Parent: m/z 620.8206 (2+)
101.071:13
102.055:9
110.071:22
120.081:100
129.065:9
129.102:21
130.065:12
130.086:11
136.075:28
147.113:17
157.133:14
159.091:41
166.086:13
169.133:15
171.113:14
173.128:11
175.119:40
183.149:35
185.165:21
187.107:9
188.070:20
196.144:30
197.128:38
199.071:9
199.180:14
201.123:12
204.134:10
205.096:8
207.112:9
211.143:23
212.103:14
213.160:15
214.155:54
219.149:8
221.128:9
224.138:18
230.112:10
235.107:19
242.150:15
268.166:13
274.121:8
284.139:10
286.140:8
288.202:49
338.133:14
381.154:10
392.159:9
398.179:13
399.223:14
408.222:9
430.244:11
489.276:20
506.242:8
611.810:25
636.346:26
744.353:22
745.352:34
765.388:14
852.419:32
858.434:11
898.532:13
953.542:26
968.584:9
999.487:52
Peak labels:
175.119  y1
288.202  y2
489.276  y5
636.346  y6
765.388  y7
852.419  y8
999.487  y9
242.150  b2
224.138  b2-H2O
101.071  a1
214.155  a2
611.810  precursor-H2O++
102.055  imm. E
120.081  imm. F
Top candidate: QIFSEFSGGIR, firm, 99%
Modifications: none
Chemical formula: C56H85N15O17
Measured neutral mass: 1239.627 Da

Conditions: This sample is of Arabidopsis thaliana origin. The sample: material: anthers; time: flower stage 12-15; genotype: wild type; extract: anti-FLAG immunoprecipitation. Digestion of the proteins employed trypsin. Instrument: LTQ; fragmentation: HCD.